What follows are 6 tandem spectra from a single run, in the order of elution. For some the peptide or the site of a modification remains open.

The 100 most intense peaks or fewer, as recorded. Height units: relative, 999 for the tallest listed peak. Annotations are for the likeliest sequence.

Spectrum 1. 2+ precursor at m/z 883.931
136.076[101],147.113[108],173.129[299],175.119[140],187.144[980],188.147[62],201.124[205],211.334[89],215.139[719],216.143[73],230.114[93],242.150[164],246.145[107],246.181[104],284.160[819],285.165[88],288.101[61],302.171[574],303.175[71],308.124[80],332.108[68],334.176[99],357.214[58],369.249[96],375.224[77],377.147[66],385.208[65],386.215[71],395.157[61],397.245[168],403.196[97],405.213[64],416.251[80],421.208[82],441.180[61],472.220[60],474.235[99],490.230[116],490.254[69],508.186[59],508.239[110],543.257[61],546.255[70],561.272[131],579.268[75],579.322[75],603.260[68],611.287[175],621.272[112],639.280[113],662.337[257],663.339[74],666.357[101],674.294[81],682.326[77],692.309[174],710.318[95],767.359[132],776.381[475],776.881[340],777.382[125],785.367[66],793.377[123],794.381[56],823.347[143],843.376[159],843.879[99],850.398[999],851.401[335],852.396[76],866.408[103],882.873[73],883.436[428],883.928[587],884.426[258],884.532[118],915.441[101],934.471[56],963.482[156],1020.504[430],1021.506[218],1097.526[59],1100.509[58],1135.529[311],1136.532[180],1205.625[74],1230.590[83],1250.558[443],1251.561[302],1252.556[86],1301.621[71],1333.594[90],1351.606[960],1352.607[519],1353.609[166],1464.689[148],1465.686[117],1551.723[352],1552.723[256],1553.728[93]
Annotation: 147.113 is y1 | 246.181 is y2 | 375.224 is y3 | 490.254 is y4 | 662.337 is y6 | 793.377 is y7 | 850.398 is y8 | 963.482 is y9 | 1020.504 is y10 | 1135.529 is y11 | 1250.558 is y12 | 1351.606 is y13 | 1464.689 is y14 | 1551.723 is y15 | 215.139 is b2 | 302.171 is b3 | 357.214 is y3-H2O | 1333.594 is y13-H2O | 767.359 is y15-H2O^2 | 284.160 is b3-H2O | 397.245 is b4-H2O | 785.367 is b8-H2O | 187.144 is a2 | 883.436 is precursor^2 | 173.129 is internal LS-CO | 201.124 is internal LS | 332.108 is internal TDN[Deamidated] | 188.147 is a2 isotope | 216.143 is b2 isotope | 285.165 is b3-H2O isotope | 303.175 is b3 isotope | 663.339 is y6 isotope | 794.381 is y7 isotope | 851.401 is y8 isotope | 1021.506 is y10 isotope | 1136.532 is y11 isotope | 1251.561 is y12 isotope | 1252.556 is y12 2nd isotope | 1352.607 is y13 isotope | 1353.609 is y13 2nd isotope | 1465.686 is y14 isotope | 1552.723 is y15 isotope | 1553.728 is y15 2nd isotope
Possible peptides:
#1 TLSITDN[Deamidated]GIGMTADEVK with an M+1 precursor	highly likely, 90%
Organism: Synechocystis sp.; Neutral mass: 1765.847 Da (M+1 peak)

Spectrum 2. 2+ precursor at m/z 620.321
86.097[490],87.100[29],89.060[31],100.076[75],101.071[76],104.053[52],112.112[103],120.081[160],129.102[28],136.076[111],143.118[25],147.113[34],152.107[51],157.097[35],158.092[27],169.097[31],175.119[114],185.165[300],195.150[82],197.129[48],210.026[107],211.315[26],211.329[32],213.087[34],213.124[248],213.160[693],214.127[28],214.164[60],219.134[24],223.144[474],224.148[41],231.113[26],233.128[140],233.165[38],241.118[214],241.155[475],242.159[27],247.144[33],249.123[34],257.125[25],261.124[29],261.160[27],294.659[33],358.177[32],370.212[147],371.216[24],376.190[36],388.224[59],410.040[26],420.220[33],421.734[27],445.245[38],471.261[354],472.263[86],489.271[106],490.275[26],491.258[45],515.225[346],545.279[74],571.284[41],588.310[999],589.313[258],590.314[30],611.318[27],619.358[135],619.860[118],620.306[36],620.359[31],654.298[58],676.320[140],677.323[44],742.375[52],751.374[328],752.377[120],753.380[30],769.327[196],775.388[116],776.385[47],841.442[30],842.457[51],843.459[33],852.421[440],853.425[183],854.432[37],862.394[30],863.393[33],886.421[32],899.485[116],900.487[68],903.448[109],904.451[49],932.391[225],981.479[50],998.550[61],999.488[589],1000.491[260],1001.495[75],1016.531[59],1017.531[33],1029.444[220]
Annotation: 175.119 is y1 | 420.220 is y4 | 491.258 is y5 | 588.310 is y6 | 294.659 is y6^2 | 751.374 is y7 | 376.190 is y7^2 | 852.421 is y8 | 999.488 is y9 | 241.155 is b2 | 388.224 is b3 | 489.271 is b4 | 158.092 is y1-NH3 | 571.284 is y6-NH3 | 981.479 is y9-H2O | 223.144 is b2-H2O | 370.212 is b3-H2O | 471.261 is b4-H2O | 112.112 is a1 | 213.160 is a2 | 611.318 is precursor-H2O^2 | 169.097 is internal PA | 231.113 is internal TF-H2O | 233.128 is internal YP-CO | 249.123 is internal TF | 261.124 is internal YP | 86.097 is imm(L/I) | 120.081 is imm(F) | 136.076 is imm(Y) | 87.100 is imm(L/I) isotope | 214.164 is a2 isotope | 224.148 is b2-H2O isotope | 242.159 is b2 isotope | 371.216 is b3-H2O isotope | 472.263 is b4-H2O isotope | 490.275 is b4 isotope | 589.313 is y6 isotope | 590.314 is y6 2nd isotope | 752.377 is y7 isotope | 753.380 is y7 2nd isotope | 853.425 is y8 isotope | 854.432 is y8 2nd isotope | 1000.491 is y9 isotope | 1001.495 is y9 2nd isotope
Possible peptides:
#1 [Delta:H(2)C(2)]-LTFTYPASTGR	highly likely, 85%
Organism: Synechocystis sp.; Neutral mass: 1238.627 Da

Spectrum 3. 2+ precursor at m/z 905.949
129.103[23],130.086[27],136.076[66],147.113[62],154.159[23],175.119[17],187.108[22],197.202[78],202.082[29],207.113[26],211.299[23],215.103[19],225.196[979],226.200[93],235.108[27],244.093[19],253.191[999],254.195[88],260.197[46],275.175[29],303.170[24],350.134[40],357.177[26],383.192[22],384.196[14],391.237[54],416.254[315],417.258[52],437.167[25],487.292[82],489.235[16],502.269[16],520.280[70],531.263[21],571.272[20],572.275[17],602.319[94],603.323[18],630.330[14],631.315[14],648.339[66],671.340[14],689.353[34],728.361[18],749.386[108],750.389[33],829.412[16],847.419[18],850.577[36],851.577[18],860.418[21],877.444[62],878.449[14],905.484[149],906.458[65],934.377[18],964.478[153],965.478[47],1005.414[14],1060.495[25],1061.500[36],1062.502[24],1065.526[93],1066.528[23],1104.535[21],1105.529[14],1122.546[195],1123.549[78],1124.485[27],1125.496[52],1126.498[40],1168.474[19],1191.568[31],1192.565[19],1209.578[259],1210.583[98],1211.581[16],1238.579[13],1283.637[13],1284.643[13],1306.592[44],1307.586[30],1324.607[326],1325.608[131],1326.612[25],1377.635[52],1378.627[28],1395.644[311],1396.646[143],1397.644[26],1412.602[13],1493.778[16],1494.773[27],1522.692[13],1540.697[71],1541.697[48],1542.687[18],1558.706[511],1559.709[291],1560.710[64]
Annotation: 147.113 is y1 | 260.197 is y2 | 391.237 is y3 | 520.280 is y4 | 648.339 is y5 | 749.386 is y6 | 877.444 is y7 | 964.478 is y8 | 1065.526 is y9 | 1122.546 is y10 | 1209.578 is y11 | 1324.607 is y12 | 1395.644 is y13 | 1558.706 is y14 | 253.191 is b2 | 416.254 is b3 | 487.292 is b4 | 602.319 is b5 | 689.353 is b6 | 847.419 is b8 | 129.103 is y1-H2O | 130.086 is y1-NH3 | 502.269 is y4-H2O | 630.330 is y5-H2O | 631.315 is y5-NH3 | 860.418 is y7-NH3 | 1104.535 is y10-H2O | 1191.568 is y11-H2O | 1306.592 is y12-H2O | 1377.635 is y13-H2O | 1540.697 is y14-H2O | 671.340 is b6-H2O | 728.361 is b7-H2O | 829.412 is b8-H2O | 225.196 is a2 | 207.113 is internal YA-CO | 235.108 is internal YA | 350.134 is internal YAD | 437.167 is internal YADS | 136.076 is imm(Y) | 226.200 is a2 isotope | 254.195 is b2 isotope | 417.258 is b3 isotope | 603.323 is b5 isotope | 750.389 is y6 isotope | 878.449 is y7 isotope | 965.478 is y8 isotope | 1066.528 is y9 isotope | 1105.529 is y10-H2O isotope | 1123.549 is y10 isotope | 1192.565 is y11-H2O isotope | 1210.583 is y11 isotope | 1211.581 is y11 2nd isotope | 1307.586 is y12-H2O isotope | 1325.608 is y12 isotope | 1326.612 is y12 2nd isotope | 1378.627 is y13-H2O isotope | 1396.646 is y13 isotope | 1397.644 is y13 2nd isotope | 1541.697 is y14-H2O isotope | 1559.709 is y14 isotope | 1560.710 is y14 2nd isotope
Possible peptides:
#1 [Delta:H(2)C(2)]-ILYADSGTSQTQEMLK	more likely than not, 65%
Neutral mass: 1809.883 Da

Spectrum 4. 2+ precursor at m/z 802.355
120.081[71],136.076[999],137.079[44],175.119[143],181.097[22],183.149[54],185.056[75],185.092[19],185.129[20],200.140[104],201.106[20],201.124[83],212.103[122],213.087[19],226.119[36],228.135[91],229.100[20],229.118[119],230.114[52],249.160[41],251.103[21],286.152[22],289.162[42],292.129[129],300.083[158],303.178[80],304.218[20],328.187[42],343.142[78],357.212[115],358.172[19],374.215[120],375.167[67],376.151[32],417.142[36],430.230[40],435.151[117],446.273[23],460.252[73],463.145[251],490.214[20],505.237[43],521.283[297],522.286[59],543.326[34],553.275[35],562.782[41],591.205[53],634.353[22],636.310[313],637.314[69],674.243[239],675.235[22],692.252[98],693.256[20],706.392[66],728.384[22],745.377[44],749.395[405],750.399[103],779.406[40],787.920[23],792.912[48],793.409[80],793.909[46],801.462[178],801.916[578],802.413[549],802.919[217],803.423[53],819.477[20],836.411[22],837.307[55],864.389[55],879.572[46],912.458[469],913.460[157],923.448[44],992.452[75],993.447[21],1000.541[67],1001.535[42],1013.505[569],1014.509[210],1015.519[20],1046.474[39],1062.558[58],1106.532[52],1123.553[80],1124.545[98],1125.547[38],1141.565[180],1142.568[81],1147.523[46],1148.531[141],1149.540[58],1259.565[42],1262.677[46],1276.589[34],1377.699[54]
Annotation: 175.119 is y1 | 303.178 is y2 | 374.215 is y3 | 521.283 is y4 | 636.310 is y5 | 749.395 is y6 | 912.458 is y7 | 1013.505 is y8 | 1141.565 is y9 | 185.056 is b2 | 300.083 is b3 | 463.145 is b4 | 591.205 is b5 | 692.252 is b6 | 286.152 is y2-NH3 | 1123.553 is y9-H2O | 1124.545 is y9-NH3 | 674.243 is b6-H2O | 837.307 is b7-H2O | 435.151 is a4 | 201.124 is internal LD-CO | 212.103 is internal QT-H2O | 229.118 is internal LD | 230.114 is internal QT | 292.129 is internal YQ | 120.081 is imm(F) | 136.076 is imm(Y) | 137.079 is imm(Y) isotope | 522.286 is y4 isotope | 637.314 is y5 isotope | 693.256 is b6 isotope | 750.399 is y6 isotope | 913.460 is y7 isotope | 1014.509 is y8 isotope | 1015.519 is y8 2nd isotope | 1125.547 is y9-NH3 isotope | 1142.568 is y9 isotope
Possible peptides:
#1 SN[Ammonia-loss]DYQTYLDFAQR	more likely than not, 70%
Neutral mass: 1602.695 Da

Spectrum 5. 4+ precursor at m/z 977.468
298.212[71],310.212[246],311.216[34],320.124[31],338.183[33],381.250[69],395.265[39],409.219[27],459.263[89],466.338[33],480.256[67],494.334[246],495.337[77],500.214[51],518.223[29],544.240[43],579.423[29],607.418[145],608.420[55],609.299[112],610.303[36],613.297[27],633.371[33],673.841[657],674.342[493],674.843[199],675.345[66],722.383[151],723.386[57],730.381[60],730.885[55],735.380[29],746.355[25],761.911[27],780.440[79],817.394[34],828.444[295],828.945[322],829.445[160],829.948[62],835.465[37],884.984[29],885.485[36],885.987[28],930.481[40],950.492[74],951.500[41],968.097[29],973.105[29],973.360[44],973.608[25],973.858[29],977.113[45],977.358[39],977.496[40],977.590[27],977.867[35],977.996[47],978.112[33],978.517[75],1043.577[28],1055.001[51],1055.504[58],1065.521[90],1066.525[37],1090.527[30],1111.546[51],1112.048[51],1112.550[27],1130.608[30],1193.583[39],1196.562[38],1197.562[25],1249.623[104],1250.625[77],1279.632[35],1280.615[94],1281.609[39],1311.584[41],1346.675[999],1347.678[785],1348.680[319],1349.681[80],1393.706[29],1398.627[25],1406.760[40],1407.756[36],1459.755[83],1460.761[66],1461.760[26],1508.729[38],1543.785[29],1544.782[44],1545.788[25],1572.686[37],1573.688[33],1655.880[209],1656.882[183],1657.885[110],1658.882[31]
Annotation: 338.183 is y2 | 409.219 is y3 | 480.256 is y4 | 609.299 is y5 | 722.383 is y6 | 835.465 is y7 | 950.492 is y8 | 1065.521 is y9 | 1196.562 is y10 | 1311.584 is y11 | 1398.627 is y12 | 1572.686 is y14 | 1055.001 is b19^2 | 1111.546 is b20^2 | 610.303 is y5 isotope | 723.386 is y6 isotope | 951.500 is y8 isotope | 1055.504 is b19^2 isotope | 1066.525 is y9 isotope | 1112.048 is b20^2 isotope | 1112.550 is b20^2 2nd isotope | 1197.562 is y10 isotope | 1573.688 is y14 isotope
Possible peptides:
#1 VEGYEIGSEEKPVVFTTENILSSSDMDN[Deamidated]LIEAAYR	almost certain, 99%
Organism: Synechocystis sp.; Neutral mass: 3905.843 Da

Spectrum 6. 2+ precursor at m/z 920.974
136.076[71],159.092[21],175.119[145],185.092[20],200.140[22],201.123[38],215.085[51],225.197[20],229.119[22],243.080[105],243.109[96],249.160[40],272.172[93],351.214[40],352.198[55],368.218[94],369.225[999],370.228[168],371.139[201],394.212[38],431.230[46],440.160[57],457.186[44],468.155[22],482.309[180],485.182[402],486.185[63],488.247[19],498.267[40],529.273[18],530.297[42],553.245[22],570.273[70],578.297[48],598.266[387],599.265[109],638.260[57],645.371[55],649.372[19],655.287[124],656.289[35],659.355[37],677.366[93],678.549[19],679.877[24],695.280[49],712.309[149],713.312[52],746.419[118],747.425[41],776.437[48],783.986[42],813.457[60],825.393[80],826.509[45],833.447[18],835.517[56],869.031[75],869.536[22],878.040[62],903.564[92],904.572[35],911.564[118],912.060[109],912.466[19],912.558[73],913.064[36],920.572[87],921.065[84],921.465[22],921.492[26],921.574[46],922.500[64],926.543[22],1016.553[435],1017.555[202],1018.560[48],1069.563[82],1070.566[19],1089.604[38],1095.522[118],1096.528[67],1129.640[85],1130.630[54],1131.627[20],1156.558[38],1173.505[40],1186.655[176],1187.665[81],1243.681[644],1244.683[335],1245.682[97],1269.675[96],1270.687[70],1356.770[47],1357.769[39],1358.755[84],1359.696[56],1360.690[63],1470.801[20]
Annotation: 175.119 is y1 | 272.172 is y2 | 369.225 is y3 | 482.309 is y4 | 645.371 is y5 | 746.419 is y6 | 1016.553 is y9 | 1129.640 is y10 | 1186.655 is y11 | 1243.681 is y12 | 1356.770 is y13 | 1470.801 is y14 | 243.080 is b2 | 371.139 is b3 | 485.182 is b4 | 598.266 is b5 | 655.287 is b6 | 712.309 is b7 | 825.393 is b8 | 1095.522 is b11 | 351.214 is y3-H2O | 352.198 is y3-NH3 | 468.155 is b4-NH3 | 638.260 is b6-NH3 | 695.280 is b7-NH3 | 215.085 is a2 | 457.186 is a4 | 570.273 is a5 | 912.466 is precursor-NH3^2 | 201.123 is internal VT | 243.109 is internal QN | 136.076 is imm(Y) | 370.228 is y3 isotope | 486.185 is b4 isotope | 599.265 is b5 isotope | 656.289 is b6 isotope | 713.312 is b7 isotope | 747.425 is y6 isotope | 1017.555 is y9 isotope | 1018.560 is y9 2nd isotope | 1096.528 is b11 isotope | 1187.665 is y11 isotope | 1244.683 is y12 isotope | 1245.682 is y12 2nd isotope | 1357.769 is y13 isotope
Possible peptides:
#1 C[Pyro-carbamidomethyl]VQNLGGIGNVTYLPPR	more likely than not, 75%
Neutral mass: 1839.933 Da

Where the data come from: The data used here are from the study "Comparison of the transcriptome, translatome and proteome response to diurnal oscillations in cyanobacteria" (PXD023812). Sample source (organism): Synechocystis sp. PCC 6803 substr. GT-I. Sample conditions: strain: PCC 6803 substrain GT-I; material: cells; medium: BG-11; setting: turbidostat photobioreactor, artificial day-night light regime, 7% CO2. Protease: trypsin. How were the spectra acquired? On Q Exactive HF, using HCD.